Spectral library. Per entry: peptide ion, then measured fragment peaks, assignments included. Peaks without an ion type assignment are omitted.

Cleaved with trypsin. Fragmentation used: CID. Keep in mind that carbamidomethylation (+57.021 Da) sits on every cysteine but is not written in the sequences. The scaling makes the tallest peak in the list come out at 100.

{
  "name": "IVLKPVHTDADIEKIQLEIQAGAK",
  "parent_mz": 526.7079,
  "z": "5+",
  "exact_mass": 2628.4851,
  "Mz": [70.065, 84.044, 84.080, 86.096, 101.071, 102.055, 129.102, 130.085, 147.112, 173.607, 185.165, 197.129, 213.160, 218.149, 229.119, 242.151, 275.170, 294.179, 326.240, 346.209, 457.241, 474.264, 537.816, 587.349, 595.334, 601.007, 638.706, 639.039, 651.871, 652.370, 681.728, 716.391, 719.413],
  "RelativeIntensity": [3, 16, 5, 100, 13, 19, 12, 3, 7, 3, 14, 4, 8, 3, 3, 4, 12, 3, 3, 25, 17, 25, 4, 16, 13, 6, 10, 20, 3, 4, 6, 8, 3],
  "ion": ["immonium P", "immonium E-H2O", "immonium K-NH3", "immonium L/I", "immonium Q", "immonium E", "y_1-H2O", "y_1-NH3", "y_1", "y_4++", "a_2", "internal-PV", "b_2", "y_2", "internal-DI", "internal-IQ", "y_3", "y_6++", "b_3", "y_4", "y_5-NH3", "y_5", "b_10++", "y_6", "b_11++", "b_16+++", "b_17+++", "b_17+++ isotope", "b_12++", "b_12++ isotope", "b_18+++", "y_7", "b_19+++"]
}
Estimated probability: 99%